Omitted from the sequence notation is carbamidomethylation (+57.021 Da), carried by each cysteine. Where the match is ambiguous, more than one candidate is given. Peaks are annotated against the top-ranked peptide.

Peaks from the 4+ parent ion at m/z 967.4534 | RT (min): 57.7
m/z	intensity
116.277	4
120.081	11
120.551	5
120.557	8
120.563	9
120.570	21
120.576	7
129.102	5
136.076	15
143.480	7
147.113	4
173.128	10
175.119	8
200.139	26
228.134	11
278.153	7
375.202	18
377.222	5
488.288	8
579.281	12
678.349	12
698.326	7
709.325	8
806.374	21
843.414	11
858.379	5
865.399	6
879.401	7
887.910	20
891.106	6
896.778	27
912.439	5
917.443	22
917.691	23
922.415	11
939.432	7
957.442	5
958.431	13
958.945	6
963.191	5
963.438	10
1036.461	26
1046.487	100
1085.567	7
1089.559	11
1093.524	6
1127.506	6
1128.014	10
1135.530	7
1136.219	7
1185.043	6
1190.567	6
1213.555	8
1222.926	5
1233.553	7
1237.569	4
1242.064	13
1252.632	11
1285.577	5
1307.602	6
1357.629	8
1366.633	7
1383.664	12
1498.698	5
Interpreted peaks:
147.113,y1
278.153,y2
377.222,y3
579.281,y5
678.349,y6
922.415,y8
1036.461,y9
1135.530,y10
1046.487,y19++
1128.014,y20++
1242.064,y22++
228.134,b2
375.202,b3
488.288,b4
1366.633,b23++
129.102,y1-H2O
1307.602,b22-NH3++
1357.629,b23-H2O++
200.139,a2
963.191,p-NH3++++
120.081,immonium F
136.076,immonium Y
963.438,p-NH3++++ 13C
Top candidate: NLFLVK(me3)SDDYM(ox)NNYPGDRPADFTVNDEVSDVMK (prob. 0.80); else something unlisted (prob. 0.20)

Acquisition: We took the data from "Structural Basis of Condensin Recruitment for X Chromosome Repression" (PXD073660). The origin of the sample is Caenorhabditis elegans. Sample details: treatment: BS3 cross-linking; dose: 0.5 mM BS3; extract: in-gel trypsin digest of cross-linked bands. The digesting enzyme was trypsin. Note that the instrument was Orbitrap Ascend.